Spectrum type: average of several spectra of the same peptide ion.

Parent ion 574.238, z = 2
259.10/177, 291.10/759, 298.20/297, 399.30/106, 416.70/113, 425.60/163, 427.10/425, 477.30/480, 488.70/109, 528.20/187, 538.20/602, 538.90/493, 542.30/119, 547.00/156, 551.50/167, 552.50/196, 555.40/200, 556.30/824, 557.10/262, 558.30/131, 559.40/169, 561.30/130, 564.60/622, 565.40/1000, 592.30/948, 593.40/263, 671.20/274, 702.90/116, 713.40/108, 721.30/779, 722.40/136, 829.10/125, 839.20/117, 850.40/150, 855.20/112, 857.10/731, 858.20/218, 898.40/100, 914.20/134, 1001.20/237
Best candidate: Q[Gln->pyro-Glu]WEEDWGSK
Assignment confidence: very strong
Mods: cyclisation to pyroglutamate on Q1
Chemical formula: C52H66N12O18
Monoisotopic mass: 1146.4618 Da
Matched intensity: 70%
Order not shown by the fragments: Q1-W2
Labelled peaks:
y3	291.10
b2	298.20
a3	399.30
y7++	425.60
b3	427.10
y4	477.30
b4-H2O	538.20
b4	556.30
p-H2O++	565.40
y5	592.30
y5 13C	593.40
b5	671.20
y6	721.30
y6 13C	722.40
b6-H2O	839.20
y7	850.40
b6	857.10
b6 13C	858.20
b7	914.20
b8	1001.20

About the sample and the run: In terms of species, the sample is from Rattus norvegicus. Precursors were fragmented using CID. Fragment m/z values are accurate only to about 0.5.